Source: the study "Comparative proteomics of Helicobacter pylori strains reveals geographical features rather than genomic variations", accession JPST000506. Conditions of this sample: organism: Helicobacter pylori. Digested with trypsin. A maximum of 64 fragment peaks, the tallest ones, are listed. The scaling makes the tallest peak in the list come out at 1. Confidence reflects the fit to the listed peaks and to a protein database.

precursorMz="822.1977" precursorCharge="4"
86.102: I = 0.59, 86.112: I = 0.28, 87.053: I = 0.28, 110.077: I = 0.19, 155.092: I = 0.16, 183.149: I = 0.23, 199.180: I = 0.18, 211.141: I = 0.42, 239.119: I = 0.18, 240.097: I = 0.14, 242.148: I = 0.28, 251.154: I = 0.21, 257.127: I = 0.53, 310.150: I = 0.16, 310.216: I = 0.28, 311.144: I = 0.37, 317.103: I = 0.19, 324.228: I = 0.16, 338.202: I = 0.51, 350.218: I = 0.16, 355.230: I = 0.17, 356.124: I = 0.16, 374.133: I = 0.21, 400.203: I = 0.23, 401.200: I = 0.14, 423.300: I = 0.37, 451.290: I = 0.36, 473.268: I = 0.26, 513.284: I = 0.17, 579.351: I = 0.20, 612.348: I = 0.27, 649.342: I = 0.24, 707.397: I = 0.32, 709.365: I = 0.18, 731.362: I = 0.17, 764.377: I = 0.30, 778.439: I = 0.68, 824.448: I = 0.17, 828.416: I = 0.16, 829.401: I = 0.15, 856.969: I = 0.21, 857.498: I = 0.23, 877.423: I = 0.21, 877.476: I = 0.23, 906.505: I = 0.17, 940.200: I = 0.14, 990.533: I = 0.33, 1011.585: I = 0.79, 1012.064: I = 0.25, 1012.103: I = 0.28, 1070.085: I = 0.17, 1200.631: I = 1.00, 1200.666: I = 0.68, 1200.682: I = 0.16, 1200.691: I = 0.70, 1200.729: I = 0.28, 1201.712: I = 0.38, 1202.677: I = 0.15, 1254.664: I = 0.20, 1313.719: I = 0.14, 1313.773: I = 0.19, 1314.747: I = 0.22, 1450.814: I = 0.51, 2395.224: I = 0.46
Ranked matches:
* [Gln->pyro-Glu]-QILIQQALGSNDPIVYVHLPIILDETSGKK [0.99]
PTMs: cyclisation to pyroglutamate on the N-terminus | Elemental formula: C150H245N37O45 | Mass error: -12.3 ppm | Cleavages seen: 16 of 29 | Protein: Glutamate--tRNA ligase (gltX, A0AAX0RI38) | Location: 203-232 | Protein's organism: Helicobacter pylori | Precursor neutral mass: 3284.762 Da | Order not fixed by the main ion series: Q1-L3, G9-D12, P13-I14, Y16-V17, P20-I21, E25-K30
Annotation: 649.342 y6, 764.377 y7, 877.476 y8, 990.533 y9, 1200.682 y11, 1313.773 y12, 1450.814 y13, 856.969 y15^2, 906.505 y16^2, 1011.585 y18^2, 2395.224 y22, 1254.664 y23^2, 338.202 b3, 451.290 b4, 579.351 b5, 707.397 b6, 778.439 b7, 310.216 a3, 242.148 internal ALG, 324.228 internal LPI, 350.218 internal VHL, 355.230 internal LIQ, 87.053 imm N